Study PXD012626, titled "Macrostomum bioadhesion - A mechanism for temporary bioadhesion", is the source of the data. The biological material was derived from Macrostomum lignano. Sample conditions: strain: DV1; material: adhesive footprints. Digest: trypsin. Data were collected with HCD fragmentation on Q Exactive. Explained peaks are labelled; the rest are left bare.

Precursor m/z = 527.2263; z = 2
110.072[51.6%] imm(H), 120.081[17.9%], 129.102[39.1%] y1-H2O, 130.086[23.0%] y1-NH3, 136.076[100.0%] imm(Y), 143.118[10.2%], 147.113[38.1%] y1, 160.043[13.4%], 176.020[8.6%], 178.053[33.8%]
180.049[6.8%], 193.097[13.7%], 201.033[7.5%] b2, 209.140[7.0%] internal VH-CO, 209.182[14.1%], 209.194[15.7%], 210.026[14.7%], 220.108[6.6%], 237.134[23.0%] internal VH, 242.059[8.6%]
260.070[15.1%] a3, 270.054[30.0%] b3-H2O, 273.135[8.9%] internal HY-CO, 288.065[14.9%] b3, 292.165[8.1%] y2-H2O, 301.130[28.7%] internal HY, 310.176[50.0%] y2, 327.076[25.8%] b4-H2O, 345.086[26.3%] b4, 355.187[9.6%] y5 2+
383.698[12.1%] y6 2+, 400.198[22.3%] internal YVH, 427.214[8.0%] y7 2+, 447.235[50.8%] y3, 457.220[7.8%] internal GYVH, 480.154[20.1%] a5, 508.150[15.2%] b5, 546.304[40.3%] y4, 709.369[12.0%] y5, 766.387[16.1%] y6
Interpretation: C[Pyro-carbamidomethyl]GSGYVHYK
Assignment confidence: moderate, 75%